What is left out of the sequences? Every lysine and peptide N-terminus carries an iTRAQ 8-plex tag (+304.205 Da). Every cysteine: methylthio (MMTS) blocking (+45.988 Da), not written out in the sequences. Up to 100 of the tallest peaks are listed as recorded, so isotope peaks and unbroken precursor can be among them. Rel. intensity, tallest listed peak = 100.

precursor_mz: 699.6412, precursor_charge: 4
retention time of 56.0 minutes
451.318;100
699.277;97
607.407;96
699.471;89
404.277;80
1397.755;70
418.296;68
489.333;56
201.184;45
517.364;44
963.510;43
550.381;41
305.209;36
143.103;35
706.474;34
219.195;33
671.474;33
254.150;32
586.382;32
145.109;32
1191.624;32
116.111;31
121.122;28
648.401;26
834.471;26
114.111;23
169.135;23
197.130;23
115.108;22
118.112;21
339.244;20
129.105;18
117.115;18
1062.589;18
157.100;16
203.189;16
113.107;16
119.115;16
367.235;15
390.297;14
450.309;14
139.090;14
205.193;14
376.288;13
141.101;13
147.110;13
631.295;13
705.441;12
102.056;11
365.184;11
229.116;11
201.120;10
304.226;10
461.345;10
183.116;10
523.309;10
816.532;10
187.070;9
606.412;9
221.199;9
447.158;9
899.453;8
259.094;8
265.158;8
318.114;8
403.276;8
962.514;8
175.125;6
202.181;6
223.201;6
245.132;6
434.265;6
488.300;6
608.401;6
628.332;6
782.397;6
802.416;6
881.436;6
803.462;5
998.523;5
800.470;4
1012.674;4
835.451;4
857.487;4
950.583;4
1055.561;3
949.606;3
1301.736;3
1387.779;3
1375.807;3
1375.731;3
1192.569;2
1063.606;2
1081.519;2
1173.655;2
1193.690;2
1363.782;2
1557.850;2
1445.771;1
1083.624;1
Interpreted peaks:
ion	m/z
E immonium	102.056
reporter	113.107
reporter	114.111
reporter	115.108
reporter	116.111
reporter	117.115
reporter	118.112
reporter	119.115
reporter	121.122
internal PVG	254.150
internal MGE	318.114
internal PVGL	367.235
a1	376.288
y5^2	403.276
b1	404.277
y1	451.318
b2	517.364
y2	550.381
y3	607.407
b3	648.401
y4	706.474
b5	834.471
y7	949.606
b6	963.510
b7	1062.589
b8	1191.624
b12	1557.850
Peptide: VIMGEEVEPVGLMTGSGVVGVK - high, 99%
Molecular formula: C109[13C]14H211N29[15N]2O37S2
Precursor mass error: -2.8 ppm
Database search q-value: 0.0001
Protein: Multifunctional protein CAD (CAD, P27708)
Organism: Homo sapiens

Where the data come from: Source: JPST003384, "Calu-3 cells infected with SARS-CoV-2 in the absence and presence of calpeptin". The sample material stems from Homo sapiens. Cell lysate proteins digested and fractionated (apparently cation exchange, CEX fractions); 85 min LC gradient on a TripleTOF 5600. The protease used was trypsin. The instrument in this experiment was TripleTOF 5600.